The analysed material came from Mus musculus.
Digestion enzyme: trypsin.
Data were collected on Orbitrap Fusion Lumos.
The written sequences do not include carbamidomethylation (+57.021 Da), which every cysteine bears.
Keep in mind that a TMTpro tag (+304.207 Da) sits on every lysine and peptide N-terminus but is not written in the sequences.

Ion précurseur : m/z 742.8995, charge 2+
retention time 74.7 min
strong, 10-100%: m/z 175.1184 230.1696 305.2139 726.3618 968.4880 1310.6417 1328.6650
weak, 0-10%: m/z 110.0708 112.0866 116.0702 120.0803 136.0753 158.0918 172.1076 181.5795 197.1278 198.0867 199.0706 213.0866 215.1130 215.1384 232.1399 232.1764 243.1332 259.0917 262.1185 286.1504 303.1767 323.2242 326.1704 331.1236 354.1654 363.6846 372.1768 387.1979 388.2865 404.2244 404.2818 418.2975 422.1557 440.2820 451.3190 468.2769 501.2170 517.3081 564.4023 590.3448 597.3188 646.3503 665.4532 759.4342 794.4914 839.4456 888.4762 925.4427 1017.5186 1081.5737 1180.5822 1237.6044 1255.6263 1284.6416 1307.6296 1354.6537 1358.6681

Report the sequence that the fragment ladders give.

The precursor m/z of 742.8995 at charge 2+ translates to a neutral mass of 1483.784 Da.

y series | from C-terminus | start H2O + H+ (19.018):
y1 175.1184: +156.1006 = R
y2 232.1399: +57.0215 = G
y3 303.1767: +71.0368 = A
y4 404.2244: +101.0477 = T
y5 517.3081: +113.0837 = L/I
y6 646.3503: +129.0422 = maybe E
y7 759.4342: +113.0839 = L/I
y8 888.4762: +129.0420 = E
y9 1017.5186: +129.0424 = E
From the last y ion to the whole peptide (MH+): 467.27 = Y with the terminal +304.21

From the N-terminus, the b series, with one proton (1.007) as its origin:
b1 468.2769: +467.2696 = Y with the terminal +304.21
b2 597.3188: +129.0419 = E
b3 726.3618: +129.0430 = E
b4 839.4456: +113.0838 = L/I
b5 968.4880: +129.0424 = maybe E
b6 1081.5737: +113.0857 = L/I

These steps get as far as YEEL(129.0424 Da)LTAGR, leaving the gaps open. L stands for leucine or isoleucine, which have the same mass.

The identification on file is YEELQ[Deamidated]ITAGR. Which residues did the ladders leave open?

Q[Deamidated] accounts for the 129.0424 gap (calc. 129.043).
Whole peptide: calculated 1483.784 Da, measured 1483.784.

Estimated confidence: high
Matched peaks:
y1	175.1184
y2	232.1399
y3	303.1767
y4	404.2244
y5	517.3081
y6	646.3503
y7	759.4342
y8	888.4762
y9	1017.5186
b1	468.2769
b2	597.3188
b3	726.3618
b4	839.4456
b5	968.4880
b6	1081.5737
y1-NH3	158.0918
y2-NH3	215.1130
y3-NH3	286.1504
y4-NH3	387.1979
a1	440.2820
internal-EEL-H2O	354.1654
internal-EEL	372.1768
internal-EELQ[Deamidated]	501.2170
R-NH3 immonium	112.0866
Y immonium	136.0753
intact tag	305.2139